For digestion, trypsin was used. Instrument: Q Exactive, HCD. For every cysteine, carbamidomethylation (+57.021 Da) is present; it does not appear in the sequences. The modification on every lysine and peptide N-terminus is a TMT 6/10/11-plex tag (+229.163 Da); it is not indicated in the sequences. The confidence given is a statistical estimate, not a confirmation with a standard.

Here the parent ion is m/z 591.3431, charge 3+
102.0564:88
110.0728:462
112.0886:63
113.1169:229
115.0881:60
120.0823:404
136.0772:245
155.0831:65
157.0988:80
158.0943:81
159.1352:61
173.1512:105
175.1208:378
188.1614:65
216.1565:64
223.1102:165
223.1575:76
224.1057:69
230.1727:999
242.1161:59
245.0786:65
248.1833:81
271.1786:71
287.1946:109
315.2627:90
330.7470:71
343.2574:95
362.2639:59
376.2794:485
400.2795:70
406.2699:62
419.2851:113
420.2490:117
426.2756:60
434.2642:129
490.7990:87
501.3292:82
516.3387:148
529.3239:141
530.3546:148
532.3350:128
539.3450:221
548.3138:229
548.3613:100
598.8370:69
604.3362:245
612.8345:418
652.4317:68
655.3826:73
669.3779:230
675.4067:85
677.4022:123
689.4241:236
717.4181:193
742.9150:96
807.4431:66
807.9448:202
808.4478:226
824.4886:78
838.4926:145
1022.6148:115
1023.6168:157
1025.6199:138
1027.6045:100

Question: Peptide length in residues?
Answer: 10 residues.

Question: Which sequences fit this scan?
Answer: TKYEN(+0.98)ELFLR
Estimated probability: 0.99

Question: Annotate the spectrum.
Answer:
y1	175.1208
y4	548.3613
y5	677.4022
b3^2	426.2756
b4^2	490.7990
b5^2	548.3138
b6^2	612.8345
b7^2	669.3779
b8^2	742.9150
y1-17	158.0943
y2-17	271.1786
imm E	102.0564
imm R-17	112.0886
imm F	120.0823
imm Y	136.0772
whole tag	230.1727

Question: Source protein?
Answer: Keratin, type I cytoskeletal 16 (Krt16, Q9Z2K1, Mus musculus), residues 200 to 209; the same sequence is also encoded elsewhere (other genes: 1).

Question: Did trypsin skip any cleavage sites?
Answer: The number of missed sites is 1: after K2.

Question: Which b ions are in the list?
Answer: b3, b4, b5, b6, b7 and b8.

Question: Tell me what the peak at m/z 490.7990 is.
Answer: m/z 490.7990 is assigned as b4^2, that is, the first 4 residues (TKYE), charge 2+.